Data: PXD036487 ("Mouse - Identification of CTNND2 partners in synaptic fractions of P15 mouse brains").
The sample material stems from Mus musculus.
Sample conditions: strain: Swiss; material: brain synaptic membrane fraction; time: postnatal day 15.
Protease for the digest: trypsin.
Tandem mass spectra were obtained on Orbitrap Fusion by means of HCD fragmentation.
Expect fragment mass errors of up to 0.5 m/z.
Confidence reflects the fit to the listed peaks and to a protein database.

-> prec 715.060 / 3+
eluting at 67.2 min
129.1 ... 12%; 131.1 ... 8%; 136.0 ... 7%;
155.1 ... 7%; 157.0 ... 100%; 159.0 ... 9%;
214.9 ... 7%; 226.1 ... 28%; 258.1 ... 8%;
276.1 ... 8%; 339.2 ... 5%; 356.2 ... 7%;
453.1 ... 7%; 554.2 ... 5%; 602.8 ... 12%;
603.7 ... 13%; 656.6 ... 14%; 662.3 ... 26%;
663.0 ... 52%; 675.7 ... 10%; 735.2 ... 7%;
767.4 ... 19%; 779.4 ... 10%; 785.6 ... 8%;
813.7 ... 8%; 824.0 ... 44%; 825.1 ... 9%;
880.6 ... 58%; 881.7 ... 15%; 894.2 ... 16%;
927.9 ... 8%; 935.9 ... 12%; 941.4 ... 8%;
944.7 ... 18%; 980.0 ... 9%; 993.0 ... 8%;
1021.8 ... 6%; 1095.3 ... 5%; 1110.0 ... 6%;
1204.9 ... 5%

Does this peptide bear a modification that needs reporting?
No.

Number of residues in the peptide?
Residues: 19.

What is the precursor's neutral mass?
2142.158 Da, the result of (m/z minus 1.00728) times 3.

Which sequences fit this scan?
TGPQLLELSPKEGIYIQEK
Confidence in the match: confident
Lower-ranked matches: none

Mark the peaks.
129.1 y1-H2O, 131.1 a2, 136.0 immonium Y, 159.0 b2, 258.1 y2-H2O, 276.1 y2, 356.2 a4, 554.2 y9++, 602.8 y10++, 656.6 y17-H2O+++, 675.7 b13++ or y18-H2O+++, 767.4 y13++, 824.0 y14++, 880.6 y15++, 935.9 y16-H2O++ or y16-NH3++, 944.7 y16++, 993.0 y17++, 1021.8 y18++

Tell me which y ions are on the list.
y2, y9, y10, y13, y14, y15, y16, y17 and y18.

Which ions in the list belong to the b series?
b2.